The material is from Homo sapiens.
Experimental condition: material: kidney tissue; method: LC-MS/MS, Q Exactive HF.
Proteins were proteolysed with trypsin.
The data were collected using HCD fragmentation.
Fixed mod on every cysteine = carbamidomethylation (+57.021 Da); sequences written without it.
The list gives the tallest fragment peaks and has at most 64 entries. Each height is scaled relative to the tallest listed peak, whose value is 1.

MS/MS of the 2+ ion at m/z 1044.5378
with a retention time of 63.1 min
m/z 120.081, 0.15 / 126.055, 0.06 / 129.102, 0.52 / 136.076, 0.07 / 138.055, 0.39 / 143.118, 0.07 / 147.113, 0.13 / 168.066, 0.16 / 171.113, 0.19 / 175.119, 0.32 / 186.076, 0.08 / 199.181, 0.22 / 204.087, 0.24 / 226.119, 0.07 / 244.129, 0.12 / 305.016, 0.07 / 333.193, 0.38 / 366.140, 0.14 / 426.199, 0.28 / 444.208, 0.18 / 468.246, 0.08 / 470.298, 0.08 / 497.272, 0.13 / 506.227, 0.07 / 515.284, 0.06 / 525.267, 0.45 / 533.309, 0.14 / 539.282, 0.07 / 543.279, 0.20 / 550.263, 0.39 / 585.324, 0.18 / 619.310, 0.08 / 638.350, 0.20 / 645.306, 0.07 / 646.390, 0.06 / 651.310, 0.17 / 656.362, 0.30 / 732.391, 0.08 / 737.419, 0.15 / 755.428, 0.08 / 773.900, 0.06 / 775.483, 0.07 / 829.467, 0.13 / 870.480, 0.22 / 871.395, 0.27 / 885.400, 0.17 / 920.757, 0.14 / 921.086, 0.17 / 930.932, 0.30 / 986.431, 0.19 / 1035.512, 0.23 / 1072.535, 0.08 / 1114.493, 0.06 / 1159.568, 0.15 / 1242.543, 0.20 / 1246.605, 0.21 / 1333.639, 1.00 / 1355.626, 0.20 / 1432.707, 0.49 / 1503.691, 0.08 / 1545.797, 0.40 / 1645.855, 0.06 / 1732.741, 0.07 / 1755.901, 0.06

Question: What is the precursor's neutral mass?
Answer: The value is 2087.061 Da, the product of (m/z − 1.00728) and 2.

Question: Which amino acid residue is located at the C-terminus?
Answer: K (lysine).

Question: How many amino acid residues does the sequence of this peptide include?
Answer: Peptide length = 20 residues.

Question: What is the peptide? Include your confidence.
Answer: AVEGSVLVSSSSDHSLTVWK
Confidence in the match: confident, 99%
Alternative assignments: none

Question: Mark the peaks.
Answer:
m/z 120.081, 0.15 ? / 126.055, 0.06 ? / 129.102, 0.52 y1-H2O / 136.076, 0.07 ? / 138.055, 0.39 ? / 143.118, 0.07 a2 / 147.113, 0.13 y1 / 168.066, 0.16 ? / 171.113, 0.19 b2 / 175.119, 0.32 ? / 186.076, 0.08 ? / 199.181, 0.22 ? / 204.087, 0.24 ? / 226.119, 0.07 internal GSV-H2O / 244.129, 0.12 internal GSV / 305.016, 0.07 ? / 333.193, 0.38 y2 / 366.140, 0.14 ? / 426.199, 0.28 b5-H2O / 444.208, 0.18 b5 / 468.246, 0.08 ? / 470.298, 0.08 ? / 497.272, 0.13 ? / 506.227, 0.07 ? / 515.284, 0.06 a6 / 525.267, 0.45 b6-H2O / 533.309, 0.14 y4 / 539.282, 0.07 ? / 543.279, 0.20 b6 / 550.263, 0.39 ? / 585.324, 0.18 ? / 619.310, 0.08 ? / 638.350, 0.20 b7-H2O / 645.306, 0.07 ? / 646.390, 0.06 y5 / 651.310, 0.17 ? / 656.362, 0.30 b7 / 732.391, 0.08 ? / 737.419, 0.15 b8-H2O / 755.428, 0.08 b8 / 773.900, 0.06 ? / 775.483, 0.07 ? / 829.467, 0.13 ? / 870.480, 0.22 y7 / 871.395, 0.27 ? / 885.400, 0.17 ? / 920.757, 0.14 ? / 921.086, 0.17 ? / 930.932, 0.30 ? / 986.431, 0.19 ? / 1035.512, 0.23 ? / 1072.535, 0.08 y9 / 1114.493, 0.06 ? / 1159.568, 0.15 y10 / 1242.543, 0.20 ? / 1246.605, 0.21 y11 / 1333.639, 1.00 y12 / 1355.626, 0.20 b14 / 1432.707, 0.49 y13 / 1503.691, 0.08 ? / 1545.797, 0.40 y14 / 1645.855, 0.06 ? / 1732.741, 0.07 ? / 1755.901, 0.06 b18

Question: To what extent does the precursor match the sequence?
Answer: The error is +3.6 ppm relative to the theoretical m/z of 1044.5340.

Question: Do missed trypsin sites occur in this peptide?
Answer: No, none.

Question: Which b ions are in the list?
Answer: b2, b5, b6, b7, b8, b14 and b18.